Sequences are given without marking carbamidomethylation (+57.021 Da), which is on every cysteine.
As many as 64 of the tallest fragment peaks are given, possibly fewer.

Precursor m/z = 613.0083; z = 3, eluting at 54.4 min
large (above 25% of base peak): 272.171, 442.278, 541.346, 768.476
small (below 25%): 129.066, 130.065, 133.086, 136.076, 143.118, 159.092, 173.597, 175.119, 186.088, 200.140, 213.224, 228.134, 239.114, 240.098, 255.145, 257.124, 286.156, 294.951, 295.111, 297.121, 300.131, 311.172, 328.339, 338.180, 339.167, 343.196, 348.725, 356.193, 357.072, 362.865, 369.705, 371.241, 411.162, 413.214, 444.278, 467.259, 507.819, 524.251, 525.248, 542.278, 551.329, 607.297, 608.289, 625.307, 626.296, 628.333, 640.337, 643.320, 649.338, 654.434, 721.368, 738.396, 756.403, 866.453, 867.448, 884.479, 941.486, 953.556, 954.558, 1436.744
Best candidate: QQVWTLQGQNLVAVPR [0.99]
PTMs: none
Elemental formula: C82H133N25O23
Monoisotopic mass: 1836.0006 Da
Precursor mass error: +1.3 ppm
Intensity explained: 82%
Protein's organism: Homo sapiens
Order not fixed by the main ion series: none
Marked peaks: y(5) = 541.346, y(4) = 442.278, y(2) = 272.171, y(7) = 768.476, y(6) = 654.434, b(4)-NH3 = 525.248, y(3) = 371.241, b(3)-NH3 = 339.167, b(6) = 756.403, y(9) 13C = 954.558, y(9) = 953.556, immonium W = 159.092, b(2)-NH3 = 240.098, b(6)-H2O = 738.396, internal-GQNL = 413.214, b(5) = 643.320, y(1) = 175.119, b(3) = 356.193, b(5)-H2O = 625.307, b(2) = 257.124, y(2)-NH3 = 255.145, b(4) = 542.278, b(2)-H2O = 239.114, internal-QV = 228.134, b(5)-NH3 = 626.296, b(8) = 941.486, internal-GQN = 300.131, b(7)-NH3 = 867.448, internal-VW = 286.156, b(3)-H2O = 338.180, internal-QG = 186.088, b(7)-H2O = 866.453, internal-TLQ = 343.196, internal-QV-CO = 200.140

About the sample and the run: Sample from Homo sapiens. Which fragmentation method? HCD.